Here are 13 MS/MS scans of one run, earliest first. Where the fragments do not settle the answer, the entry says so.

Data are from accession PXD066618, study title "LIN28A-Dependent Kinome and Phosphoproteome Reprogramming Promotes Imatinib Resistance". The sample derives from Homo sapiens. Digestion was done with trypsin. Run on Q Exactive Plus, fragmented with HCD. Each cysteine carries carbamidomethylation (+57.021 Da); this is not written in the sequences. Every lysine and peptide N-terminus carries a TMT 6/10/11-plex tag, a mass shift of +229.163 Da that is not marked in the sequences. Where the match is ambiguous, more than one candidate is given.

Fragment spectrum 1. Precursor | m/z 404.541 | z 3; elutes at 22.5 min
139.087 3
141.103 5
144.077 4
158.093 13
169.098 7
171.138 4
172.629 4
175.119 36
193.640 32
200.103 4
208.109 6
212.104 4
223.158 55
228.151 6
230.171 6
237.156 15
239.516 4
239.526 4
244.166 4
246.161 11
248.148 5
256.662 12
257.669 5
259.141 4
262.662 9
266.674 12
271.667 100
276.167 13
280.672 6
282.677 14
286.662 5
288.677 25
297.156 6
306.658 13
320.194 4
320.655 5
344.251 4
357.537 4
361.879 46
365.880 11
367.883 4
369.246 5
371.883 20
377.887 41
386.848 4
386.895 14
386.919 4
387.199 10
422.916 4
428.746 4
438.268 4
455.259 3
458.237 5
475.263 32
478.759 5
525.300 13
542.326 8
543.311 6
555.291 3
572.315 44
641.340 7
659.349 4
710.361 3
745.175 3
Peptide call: RSS(ph)PAQTR
Confidence: 70%
Could also be: RS(ph)SPAQTR (prob. 20%)
Same sequence; the site is what is uncertain.
Peak labels, assuming the first:
- 141.103: internal PA-CO
- 158.093: y1-NH3+
- 169.098: internal PA
- 175.119: y1+
- 193.640: b1++
- 200.103: internal AQ
- 228.151: b2-H2O++
- 230.171: cleaved tag
- 237.156: b2++
- 259.141: y2-NH3+
- 271.667: b3-H3PO4++
- 276.167: y2+
- 286.662: y5++
- 297.156: internal PAQ
- 320.194: b4-H3PO4++
- 320.655: b3++
- 371.883: prec-H3PO4+++
- 387.199: y3-NH3+
- 458.237: y4-NH3+
- 475.263: y4+
- 542.326: b3-H3PO4+
- 555.291: y5-NH3+
- 572.315: y5+
- 641.340: y6-H3PO4+

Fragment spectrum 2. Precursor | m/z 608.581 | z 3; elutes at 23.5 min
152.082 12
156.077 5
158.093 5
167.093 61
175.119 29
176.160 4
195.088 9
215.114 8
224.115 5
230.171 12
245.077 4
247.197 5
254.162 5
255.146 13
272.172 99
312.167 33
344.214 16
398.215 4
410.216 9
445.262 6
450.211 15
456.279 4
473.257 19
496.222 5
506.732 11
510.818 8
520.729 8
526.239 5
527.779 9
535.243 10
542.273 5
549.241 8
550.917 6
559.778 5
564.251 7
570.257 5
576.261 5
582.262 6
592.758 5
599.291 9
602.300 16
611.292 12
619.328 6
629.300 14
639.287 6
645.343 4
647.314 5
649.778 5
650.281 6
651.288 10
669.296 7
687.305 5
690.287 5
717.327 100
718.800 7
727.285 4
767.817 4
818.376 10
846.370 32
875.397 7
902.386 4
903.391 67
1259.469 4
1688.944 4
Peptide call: not identified

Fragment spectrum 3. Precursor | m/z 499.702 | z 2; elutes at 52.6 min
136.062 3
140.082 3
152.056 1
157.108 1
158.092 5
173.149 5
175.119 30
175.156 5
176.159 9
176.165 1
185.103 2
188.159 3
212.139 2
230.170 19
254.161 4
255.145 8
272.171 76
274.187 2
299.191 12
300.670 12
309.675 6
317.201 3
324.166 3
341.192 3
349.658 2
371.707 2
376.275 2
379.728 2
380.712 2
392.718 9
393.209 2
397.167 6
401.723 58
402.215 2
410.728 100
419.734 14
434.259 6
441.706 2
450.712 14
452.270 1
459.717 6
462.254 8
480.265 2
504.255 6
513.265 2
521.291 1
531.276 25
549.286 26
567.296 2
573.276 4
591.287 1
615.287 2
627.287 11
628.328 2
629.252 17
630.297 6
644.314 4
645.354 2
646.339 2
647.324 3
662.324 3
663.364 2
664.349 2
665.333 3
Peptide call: no peptide assigned

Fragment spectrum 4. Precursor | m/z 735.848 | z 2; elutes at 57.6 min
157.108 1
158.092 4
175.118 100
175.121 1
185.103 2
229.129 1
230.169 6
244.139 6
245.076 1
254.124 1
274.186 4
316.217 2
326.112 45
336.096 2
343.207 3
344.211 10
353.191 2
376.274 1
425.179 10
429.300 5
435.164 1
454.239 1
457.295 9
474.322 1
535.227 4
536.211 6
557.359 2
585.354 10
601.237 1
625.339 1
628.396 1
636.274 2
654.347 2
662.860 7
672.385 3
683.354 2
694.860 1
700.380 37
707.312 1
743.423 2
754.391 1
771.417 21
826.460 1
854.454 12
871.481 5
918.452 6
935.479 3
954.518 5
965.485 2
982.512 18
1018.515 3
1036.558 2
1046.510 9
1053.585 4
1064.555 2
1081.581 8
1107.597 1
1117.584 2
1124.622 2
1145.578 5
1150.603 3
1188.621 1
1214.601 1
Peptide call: unassigned

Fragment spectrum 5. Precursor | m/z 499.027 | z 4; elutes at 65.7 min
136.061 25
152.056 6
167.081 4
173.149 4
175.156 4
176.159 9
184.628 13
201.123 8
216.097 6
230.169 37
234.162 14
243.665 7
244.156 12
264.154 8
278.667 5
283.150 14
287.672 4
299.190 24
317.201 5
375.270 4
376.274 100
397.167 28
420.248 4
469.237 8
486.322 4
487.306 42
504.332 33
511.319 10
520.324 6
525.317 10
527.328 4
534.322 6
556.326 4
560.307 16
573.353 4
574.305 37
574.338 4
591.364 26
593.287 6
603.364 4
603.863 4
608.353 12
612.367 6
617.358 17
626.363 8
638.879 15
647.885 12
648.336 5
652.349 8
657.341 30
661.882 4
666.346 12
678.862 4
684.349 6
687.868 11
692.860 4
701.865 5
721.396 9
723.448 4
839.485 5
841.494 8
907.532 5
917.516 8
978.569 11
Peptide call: S(ph)PVSTRPLPSASQK
Confidence: 95%
Could also be: n/a
Mods: phosphorylation on S1; Protein match: Protein LSM14 homolog A (LSM14A, Q8ND56); Residues whose order the peaks leave open: P2-V3, S4-R6, P7-L8, P9-S10
Peak labels:
- 216.097: internal SQ
- 230.169: cleaved tag
- 244.156: y2-NH3++
- 287.672: y3-NH3++
- 376.274: y1+
- 397.167: b1+
- 420.248: b6-H3PO4++
- 469.237: b6++
- 486.322: y2-H2O+
- 487.306: y2-NH3+
- 504.332: y2+
- 525.317: b8-H3PO4++
- 573.353: y3-H2O+
- 574.305: b8++
- 574.338: y3-NH3+
- 591.364: y3+
- 593.287: b3+
- 617.358: b10-H3PO4++
- 657.341: b10-H2O++
- 666.346: b10++
- 692.860: b11-H2O++
- 701.865: b11++
- 839.485: b6-H3PO4+

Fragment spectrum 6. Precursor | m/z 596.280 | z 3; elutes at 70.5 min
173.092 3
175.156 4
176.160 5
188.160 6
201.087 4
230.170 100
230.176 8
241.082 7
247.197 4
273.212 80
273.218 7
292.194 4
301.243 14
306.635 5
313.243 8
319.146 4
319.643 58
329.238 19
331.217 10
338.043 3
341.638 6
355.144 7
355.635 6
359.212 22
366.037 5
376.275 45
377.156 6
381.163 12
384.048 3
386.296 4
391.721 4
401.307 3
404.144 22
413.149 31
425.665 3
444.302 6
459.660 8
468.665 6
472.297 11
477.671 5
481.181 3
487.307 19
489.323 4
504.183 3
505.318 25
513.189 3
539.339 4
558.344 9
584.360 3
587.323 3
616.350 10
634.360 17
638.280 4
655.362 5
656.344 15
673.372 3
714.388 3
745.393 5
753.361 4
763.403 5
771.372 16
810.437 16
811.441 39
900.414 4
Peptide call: none found

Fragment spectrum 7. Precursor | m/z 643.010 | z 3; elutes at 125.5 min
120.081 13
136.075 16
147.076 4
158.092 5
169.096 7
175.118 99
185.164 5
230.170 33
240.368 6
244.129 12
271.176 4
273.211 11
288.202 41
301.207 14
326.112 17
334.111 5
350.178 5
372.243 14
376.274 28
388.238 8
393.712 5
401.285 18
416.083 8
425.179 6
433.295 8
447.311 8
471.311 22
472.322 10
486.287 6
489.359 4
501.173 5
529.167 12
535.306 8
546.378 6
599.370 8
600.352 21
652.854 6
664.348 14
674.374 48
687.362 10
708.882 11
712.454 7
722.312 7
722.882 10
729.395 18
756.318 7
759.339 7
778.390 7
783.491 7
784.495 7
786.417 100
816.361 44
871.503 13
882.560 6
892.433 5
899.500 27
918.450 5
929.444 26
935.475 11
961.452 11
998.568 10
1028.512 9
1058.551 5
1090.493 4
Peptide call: IQEEYY(ph)RLFK
Confidence: 30%
Could also be: IQEEY(ph)YRLFK (prob. 20%)
Same sequence; the site is what is uncertain.
Peak labels, assuming the first:
- 120.081: Imm-F
- 136.075: Imm-Y
- 230.170: cleaved tag
- 376.274: y1+
- 471.311: b2+
- 600.352: b3+
- 729.395: b4+

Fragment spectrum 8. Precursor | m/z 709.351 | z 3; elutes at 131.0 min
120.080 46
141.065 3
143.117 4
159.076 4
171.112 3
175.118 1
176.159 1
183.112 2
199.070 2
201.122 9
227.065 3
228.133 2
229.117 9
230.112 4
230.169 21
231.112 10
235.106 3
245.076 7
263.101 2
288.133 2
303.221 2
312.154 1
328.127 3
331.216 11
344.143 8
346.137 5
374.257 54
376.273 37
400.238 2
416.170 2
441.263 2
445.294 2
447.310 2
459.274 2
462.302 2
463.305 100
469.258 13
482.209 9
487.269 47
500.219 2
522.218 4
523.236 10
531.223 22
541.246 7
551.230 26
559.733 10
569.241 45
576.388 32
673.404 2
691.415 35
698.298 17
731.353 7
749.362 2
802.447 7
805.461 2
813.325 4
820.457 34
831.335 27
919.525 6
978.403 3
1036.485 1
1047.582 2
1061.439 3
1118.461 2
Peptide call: none found

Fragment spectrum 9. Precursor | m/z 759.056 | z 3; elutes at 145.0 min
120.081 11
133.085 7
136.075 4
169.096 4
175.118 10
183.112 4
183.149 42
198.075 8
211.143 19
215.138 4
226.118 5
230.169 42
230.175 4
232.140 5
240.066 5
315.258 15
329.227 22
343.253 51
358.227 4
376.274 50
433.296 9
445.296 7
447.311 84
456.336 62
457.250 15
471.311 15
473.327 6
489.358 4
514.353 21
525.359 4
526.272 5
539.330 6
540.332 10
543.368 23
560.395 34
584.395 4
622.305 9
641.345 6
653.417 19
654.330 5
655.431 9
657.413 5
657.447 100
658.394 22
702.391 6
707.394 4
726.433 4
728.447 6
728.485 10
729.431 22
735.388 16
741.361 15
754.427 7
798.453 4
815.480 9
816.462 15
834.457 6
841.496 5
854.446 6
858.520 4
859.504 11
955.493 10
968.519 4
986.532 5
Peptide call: unassigned

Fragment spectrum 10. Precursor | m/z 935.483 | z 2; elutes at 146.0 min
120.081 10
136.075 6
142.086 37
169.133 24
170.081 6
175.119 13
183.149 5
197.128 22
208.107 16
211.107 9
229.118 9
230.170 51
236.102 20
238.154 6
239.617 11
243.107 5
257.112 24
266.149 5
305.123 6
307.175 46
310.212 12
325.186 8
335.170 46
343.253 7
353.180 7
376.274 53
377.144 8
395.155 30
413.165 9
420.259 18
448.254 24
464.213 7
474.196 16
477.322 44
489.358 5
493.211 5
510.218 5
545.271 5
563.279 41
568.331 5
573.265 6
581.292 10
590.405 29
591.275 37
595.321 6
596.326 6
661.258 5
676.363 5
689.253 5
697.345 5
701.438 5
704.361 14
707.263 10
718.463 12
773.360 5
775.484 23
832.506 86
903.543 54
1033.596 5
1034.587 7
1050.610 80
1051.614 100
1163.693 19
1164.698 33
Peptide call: unknown

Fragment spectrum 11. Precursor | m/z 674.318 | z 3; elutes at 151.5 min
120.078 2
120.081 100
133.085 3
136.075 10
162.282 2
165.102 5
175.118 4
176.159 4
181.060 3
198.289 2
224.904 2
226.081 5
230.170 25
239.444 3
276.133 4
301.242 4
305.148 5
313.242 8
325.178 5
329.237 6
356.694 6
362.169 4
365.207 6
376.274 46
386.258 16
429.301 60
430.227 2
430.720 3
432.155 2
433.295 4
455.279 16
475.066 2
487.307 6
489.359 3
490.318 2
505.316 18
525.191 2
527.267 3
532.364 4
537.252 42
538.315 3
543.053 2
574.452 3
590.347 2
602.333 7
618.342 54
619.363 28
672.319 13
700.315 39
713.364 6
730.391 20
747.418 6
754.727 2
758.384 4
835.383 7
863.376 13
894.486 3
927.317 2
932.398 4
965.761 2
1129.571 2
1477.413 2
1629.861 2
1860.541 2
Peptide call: unidentified

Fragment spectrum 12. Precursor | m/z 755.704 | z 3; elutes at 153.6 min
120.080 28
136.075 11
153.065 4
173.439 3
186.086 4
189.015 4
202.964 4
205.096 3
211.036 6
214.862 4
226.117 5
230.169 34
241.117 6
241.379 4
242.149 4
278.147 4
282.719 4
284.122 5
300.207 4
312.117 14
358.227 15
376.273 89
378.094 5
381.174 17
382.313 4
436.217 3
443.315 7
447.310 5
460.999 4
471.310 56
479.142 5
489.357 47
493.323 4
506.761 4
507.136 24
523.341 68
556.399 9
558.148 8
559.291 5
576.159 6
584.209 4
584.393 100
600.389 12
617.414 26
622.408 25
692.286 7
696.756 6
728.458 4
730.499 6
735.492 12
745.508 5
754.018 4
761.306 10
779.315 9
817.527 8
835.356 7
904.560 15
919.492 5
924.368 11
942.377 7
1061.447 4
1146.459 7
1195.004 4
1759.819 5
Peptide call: no reliable match

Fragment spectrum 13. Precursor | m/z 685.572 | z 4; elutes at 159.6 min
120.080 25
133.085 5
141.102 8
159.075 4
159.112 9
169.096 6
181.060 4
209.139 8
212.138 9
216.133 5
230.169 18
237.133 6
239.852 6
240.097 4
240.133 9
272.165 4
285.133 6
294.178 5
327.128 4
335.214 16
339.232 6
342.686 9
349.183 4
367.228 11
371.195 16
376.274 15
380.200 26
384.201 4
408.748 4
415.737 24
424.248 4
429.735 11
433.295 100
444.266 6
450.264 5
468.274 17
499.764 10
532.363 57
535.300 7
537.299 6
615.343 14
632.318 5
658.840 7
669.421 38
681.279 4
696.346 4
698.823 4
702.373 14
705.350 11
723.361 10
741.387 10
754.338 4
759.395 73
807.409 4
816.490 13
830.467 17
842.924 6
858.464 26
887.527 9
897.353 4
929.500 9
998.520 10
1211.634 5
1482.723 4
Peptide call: no peptide assigned